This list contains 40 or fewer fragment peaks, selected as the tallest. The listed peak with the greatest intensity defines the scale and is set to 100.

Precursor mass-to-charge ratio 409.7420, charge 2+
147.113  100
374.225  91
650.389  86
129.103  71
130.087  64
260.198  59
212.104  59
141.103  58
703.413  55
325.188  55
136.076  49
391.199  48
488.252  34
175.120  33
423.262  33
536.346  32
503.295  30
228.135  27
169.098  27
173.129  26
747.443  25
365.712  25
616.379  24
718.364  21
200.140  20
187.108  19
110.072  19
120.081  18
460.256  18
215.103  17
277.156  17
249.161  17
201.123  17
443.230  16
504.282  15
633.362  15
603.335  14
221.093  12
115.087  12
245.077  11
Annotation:
| m/z | ion |
|---|---|
| 147.113 | y1 +K |
| 260.198 | y2 +I |
| 423.262 | y3 +Y |
| 536.346 | y4 +L |
| 650.389 | y5 +N |
| 747.443 | y6 +P |
| 374.225 | y6^2 |
| 169.098 | b2 +AP |
| 129.103 | y1-H2O |
| 130.087 | y1-NH3 |
| 633.362 | y5-NH3 |
| 365.712 | y6-NH3^2 |
| 141.103 | a2 |
| 200.140 | internal NL-CO |
| 212.104 | internal PN |
| 228.135 | internal NL |
| 249.161 | internal LY-CO |
| 277.156 | internal LY |
| 325.188 | internal PNL |
| 391.199 | internal NLY |
| 488.252 | internal PNLY |
| 504.282 | internal NLYI |
| 136.076 | immonium Y |
Likeliest peptide: APNLYIK (99%)
Modified residues: none | Matched intensity: 74% | Bond coverage: 6 of 6 | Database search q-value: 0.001 | Precursor neutral mass: 817.469 Da | Stretches of unproven order: none

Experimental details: The protease here was trypsin. Note that fragmentation was by HCD.